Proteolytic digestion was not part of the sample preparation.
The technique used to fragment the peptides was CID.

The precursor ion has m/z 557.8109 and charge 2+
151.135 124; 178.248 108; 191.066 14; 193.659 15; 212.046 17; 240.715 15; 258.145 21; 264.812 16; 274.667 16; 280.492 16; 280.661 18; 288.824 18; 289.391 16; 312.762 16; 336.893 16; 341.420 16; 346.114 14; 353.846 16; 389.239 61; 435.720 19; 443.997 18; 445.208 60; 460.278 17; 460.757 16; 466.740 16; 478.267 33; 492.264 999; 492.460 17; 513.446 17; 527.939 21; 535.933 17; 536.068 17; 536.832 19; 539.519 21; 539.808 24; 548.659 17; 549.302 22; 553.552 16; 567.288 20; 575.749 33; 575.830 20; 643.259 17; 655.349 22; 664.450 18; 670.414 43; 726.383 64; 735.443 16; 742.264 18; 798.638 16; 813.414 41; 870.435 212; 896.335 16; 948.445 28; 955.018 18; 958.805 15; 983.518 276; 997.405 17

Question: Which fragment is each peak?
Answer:
b10 983.518
b9 870.435
b7 726.383
y4 389.239
b4 445.208
y7 670.414
b8 813.414
b6 655.349
parent-NH3^2+ 549.302
internal SGI 258.145
y5 460.278

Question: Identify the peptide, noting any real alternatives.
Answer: APFEPLASGIL
Probability: 99%

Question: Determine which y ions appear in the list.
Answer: y4, y5 and y7.

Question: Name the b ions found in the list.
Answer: b4, b6, b7, b8, b9 and b10.